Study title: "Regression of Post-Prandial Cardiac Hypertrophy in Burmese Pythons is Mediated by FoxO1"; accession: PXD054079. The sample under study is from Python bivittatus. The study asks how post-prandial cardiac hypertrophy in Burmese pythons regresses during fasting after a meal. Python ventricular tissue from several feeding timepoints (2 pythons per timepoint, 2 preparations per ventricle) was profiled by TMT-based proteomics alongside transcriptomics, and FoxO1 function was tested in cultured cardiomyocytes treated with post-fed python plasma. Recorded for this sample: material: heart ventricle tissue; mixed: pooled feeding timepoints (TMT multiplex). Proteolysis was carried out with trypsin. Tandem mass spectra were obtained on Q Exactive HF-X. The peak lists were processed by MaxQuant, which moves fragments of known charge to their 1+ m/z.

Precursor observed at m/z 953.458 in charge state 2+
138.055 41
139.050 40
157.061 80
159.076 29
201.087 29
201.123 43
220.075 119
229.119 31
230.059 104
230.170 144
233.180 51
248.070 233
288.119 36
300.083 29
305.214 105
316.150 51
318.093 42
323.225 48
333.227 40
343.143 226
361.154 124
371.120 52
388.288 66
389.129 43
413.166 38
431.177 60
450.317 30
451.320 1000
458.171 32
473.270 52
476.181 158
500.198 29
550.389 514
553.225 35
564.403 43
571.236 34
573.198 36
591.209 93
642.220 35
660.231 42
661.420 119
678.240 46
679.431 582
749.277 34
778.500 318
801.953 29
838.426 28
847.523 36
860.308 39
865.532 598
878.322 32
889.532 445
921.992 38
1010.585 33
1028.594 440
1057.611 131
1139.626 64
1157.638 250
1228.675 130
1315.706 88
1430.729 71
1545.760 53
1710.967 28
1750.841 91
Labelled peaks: internal SA (159.08), internal AE (201.09), internal SL (201.12), a2+ (220.08), internal LD (229.12), b2-H2O+ (230.06), b2+ (248.07), internal SAE (288.12), internal DDS-H2O (300.08), cleaved tag (305.21), internal SLD (316.15), internal DDS (318.09), b3-H2O+ (343.14), b3+ (361.15), internal DDSA (389.13), internal SLDD (431.18), y1+ (451.32), b4-H2O+ (458.17), b4+ (476.18), y2+ (550.39), b5-H2O+ (573.20), b5+ (591.21), b6-H2O+ (660.23), y3-H2O+ (661.42), b6+ (678.24), y3+ (679.43), b7+ (749.28), y4+ (778.50), y5-H2O+ (847.52), b8-H2O+ (860.31), y5+ (865.53), b8+ (878.32), y6-H2O+ (1010.59), y6+ (1028.59), y7-H2O+ (1139.63), y7+ (1157.64), y8+ (1228.68), y9+ (1315.71), y10+ (1430.73), y11+ (1545.76)
Match: C[Carbamidomethyl]SLDDSAEYSVEVK[TMTpro]
Probability: 99%
Alternatives: none found
Modifications: carbamidomethylation on C1 and a TMTpro tag on K14; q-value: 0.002; Source protein: Myomesin-3 (MYOM3, A0A9F2N3M7); Residues: 200-213; Taxon: Python bivittatus